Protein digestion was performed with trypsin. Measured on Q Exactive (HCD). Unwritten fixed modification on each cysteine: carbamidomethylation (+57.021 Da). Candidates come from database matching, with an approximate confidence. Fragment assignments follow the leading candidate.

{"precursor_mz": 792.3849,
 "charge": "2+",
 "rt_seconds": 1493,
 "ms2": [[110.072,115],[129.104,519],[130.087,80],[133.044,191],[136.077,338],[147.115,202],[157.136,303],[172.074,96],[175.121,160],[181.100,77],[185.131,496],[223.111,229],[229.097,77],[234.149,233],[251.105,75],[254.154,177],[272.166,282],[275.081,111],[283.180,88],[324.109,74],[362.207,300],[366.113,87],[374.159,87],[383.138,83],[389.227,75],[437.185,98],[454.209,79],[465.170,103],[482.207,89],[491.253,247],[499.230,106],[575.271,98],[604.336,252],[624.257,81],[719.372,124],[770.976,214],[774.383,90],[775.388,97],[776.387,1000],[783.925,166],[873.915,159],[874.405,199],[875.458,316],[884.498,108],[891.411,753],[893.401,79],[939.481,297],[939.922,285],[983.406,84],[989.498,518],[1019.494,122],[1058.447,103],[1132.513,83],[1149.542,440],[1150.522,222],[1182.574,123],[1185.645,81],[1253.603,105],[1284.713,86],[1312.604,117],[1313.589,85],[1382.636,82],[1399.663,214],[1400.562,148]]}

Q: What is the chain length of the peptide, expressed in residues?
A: 15 residues.

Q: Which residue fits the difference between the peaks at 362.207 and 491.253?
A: Delta = 129.046; match: glutamate (E) (residue mass 129.043).

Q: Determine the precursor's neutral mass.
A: Subtract 1.00728 from the m/z and multiply the result by 2: 1582.755 Da.

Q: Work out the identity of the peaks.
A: 147.115 -> y1, 234.149 -> y2, 362.207 -> y4, 491.253 -> y5, 604.336 -> y6, 719.372 -> y7, 776.387 -> y8, 875.458 -> y9, 989.498 -> y10, 1149.542 -> y11, 575.271 -> y11 2+, 1312.604 -> y12, 185.131 -> b2, 272.166 -> b3, 129.104 -> y1-H2O, 130.087 -> y1-NH3, 1132.513 -> y11-NH3, 254.154 -> b3-H2O, 157.136 -> a2, 223.111 -> int(SY-CO), 251.105 -> int(SY), 133.044 -> imm(C(cam)), 136.077 -> imm(Y)

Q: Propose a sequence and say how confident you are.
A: IASYCNVGDIEGASK
How sure: very high